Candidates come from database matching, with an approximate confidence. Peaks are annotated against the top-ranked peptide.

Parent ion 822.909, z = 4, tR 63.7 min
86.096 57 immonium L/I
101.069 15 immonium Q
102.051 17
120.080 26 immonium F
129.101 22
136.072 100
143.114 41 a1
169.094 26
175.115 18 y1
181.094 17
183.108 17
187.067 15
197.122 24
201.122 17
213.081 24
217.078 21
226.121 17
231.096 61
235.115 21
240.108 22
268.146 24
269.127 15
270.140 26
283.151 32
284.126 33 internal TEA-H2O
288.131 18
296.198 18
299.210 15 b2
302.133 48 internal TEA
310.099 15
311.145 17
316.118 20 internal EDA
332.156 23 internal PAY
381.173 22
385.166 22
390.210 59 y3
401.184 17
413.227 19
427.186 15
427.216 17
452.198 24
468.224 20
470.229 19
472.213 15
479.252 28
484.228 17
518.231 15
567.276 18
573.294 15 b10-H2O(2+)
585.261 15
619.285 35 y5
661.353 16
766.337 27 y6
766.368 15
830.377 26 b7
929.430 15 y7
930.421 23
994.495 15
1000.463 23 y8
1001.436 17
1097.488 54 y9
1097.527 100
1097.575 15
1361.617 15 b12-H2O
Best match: (+57.02)-LKEDAESYLGESVTEAVITVPAYFNDSQR (confidence 25%) or LK(+57.02)EDAESYLGESVTEAVITVPAYFNDSQR (confidence 5%)
Same sequence; the site is what is uncertain.

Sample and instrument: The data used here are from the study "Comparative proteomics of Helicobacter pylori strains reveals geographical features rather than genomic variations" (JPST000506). The sample: organism: Helicobacter pylori. Digestion enzyme: trypsin.